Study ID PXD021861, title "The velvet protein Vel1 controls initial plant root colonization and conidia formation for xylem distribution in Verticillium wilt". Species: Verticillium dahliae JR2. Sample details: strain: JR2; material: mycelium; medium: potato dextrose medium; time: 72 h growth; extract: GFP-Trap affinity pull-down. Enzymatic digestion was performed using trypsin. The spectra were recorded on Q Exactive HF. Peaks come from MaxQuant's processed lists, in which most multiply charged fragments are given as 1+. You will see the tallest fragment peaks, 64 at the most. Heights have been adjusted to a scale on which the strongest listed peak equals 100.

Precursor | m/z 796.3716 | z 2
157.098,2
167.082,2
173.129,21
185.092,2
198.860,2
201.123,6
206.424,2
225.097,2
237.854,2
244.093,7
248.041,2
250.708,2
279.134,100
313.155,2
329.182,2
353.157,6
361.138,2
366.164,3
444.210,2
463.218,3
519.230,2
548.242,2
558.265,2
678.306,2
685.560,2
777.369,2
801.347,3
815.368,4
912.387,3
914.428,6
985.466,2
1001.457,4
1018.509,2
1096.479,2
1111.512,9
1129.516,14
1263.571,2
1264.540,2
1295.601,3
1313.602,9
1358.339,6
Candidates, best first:
  SLQDYAVHSQPSPY, probability 0.99
Modifications: none
Chemical formula: C71H102N18O24
Explained intensity: 86%
Bonds covered: 11 of 13
Peptide ends: one end was not made by the enzyme
Residues the ladder does not order: S1-L2, P13-Y14
Fragment ions:
- 157.098: internal-PS-CO
- 167.082: internal-PS-H2O
- 173.129: a2
- 185.092: internal-PS
- 201.123: b2
- 225.097: internal-HS
- 244.093: internal-QD
- 279.134: y2
- 329.182: b3
- 353.157: internal-HSQ
- 366.164: y3
- 444.210: b4
- 463.218: y4
- 678.306: b6
- 777.369: b7
- 815.368: y7
- 914.428: b8
- 985.466: y9
- 1001.457: b9
- 1111.512: b10-H2O
- 1129.516: b10
- 1263.571: y11
- 1295.601: b12-H2O
- 1313.602: b12